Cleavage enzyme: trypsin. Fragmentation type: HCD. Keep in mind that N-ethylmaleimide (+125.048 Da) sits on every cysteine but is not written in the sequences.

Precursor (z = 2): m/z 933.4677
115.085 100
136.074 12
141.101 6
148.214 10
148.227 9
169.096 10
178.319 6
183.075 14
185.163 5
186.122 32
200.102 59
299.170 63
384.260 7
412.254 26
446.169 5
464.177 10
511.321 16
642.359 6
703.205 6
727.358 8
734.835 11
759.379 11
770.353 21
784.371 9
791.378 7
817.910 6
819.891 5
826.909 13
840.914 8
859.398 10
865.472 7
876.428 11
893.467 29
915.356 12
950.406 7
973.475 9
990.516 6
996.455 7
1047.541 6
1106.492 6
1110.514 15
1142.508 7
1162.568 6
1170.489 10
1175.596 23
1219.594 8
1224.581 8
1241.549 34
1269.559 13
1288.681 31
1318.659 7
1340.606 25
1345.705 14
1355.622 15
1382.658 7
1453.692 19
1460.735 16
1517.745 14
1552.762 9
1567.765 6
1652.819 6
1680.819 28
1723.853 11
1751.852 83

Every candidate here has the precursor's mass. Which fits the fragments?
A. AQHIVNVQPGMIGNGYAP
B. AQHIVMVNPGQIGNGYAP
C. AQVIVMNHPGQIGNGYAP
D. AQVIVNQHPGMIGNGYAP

C.

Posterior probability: 99%
Peak labels: 136.074 = imm Y; 169.096 = y2-H2O; 183.075 = b2-NH3; 200.102 = b2; 299.170 = b3; 384.260 = a4; 412.254 = b4; 511.321 = b5; 642.359 = b6; 859.398 = y9-NH3; 865.472 = a8; 876.428 = y9; 893.467 = b8; 973.475 = y10; 990.516 = b9; 1047.541 = b10; 1110.514 = y11; 1175.596 = b11; 1224.581 = y12; 1288.681 = b12; 1345.705 = b13; 1355.622 = y13; 1567.765 = y15